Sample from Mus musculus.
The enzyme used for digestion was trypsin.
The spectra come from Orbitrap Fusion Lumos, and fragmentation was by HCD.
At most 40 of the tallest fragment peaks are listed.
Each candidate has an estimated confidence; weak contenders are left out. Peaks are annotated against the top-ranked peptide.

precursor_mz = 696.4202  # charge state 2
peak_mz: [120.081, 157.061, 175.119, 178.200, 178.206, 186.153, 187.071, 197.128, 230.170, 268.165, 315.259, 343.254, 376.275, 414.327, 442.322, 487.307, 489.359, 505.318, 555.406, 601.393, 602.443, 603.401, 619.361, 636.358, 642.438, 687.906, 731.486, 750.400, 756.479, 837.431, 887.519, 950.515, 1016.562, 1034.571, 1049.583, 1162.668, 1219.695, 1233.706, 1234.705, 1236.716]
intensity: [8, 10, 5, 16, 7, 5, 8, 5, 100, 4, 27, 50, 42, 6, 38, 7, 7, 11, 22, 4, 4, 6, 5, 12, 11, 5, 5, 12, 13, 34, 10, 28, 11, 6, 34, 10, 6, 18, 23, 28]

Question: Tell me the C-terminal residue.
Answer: K (lysine).

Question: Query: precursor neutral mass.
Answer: In daltons, 1390.826, from (m/z − 1.00728) × 2.

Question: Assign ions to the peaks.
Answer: tag ion at 230.170; a1 at 315.259; b1 at 343.254; y1 at 376.275; a2 at 414.327; b2 at 442.322; y2-H2O at 487.307; y2 at 505.318; b3 at 555.406; y3 at 636.358; b4 at 642.438; parent-NH3^2+ at 687.906; y4 at 750.400; b5 at 756.479; y5 at 837.431; b6 at 887.519; y6 at 950.515; b7 at 1016.562; y7 at 1049.583

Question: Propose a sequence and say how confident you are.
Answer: [TMT6plex]-IVLSNMEK[TMT6plex]
Assignment confidence: near certain, 99%
Runners-up: none

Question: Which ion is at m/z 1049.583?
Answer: m/z: 1049.583 | Ion: y7 | Description: the last 7 residues (VLSNMEK), charge 1+

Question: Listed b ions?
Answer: b1, b2, b3, b4, b5, b6 and b7.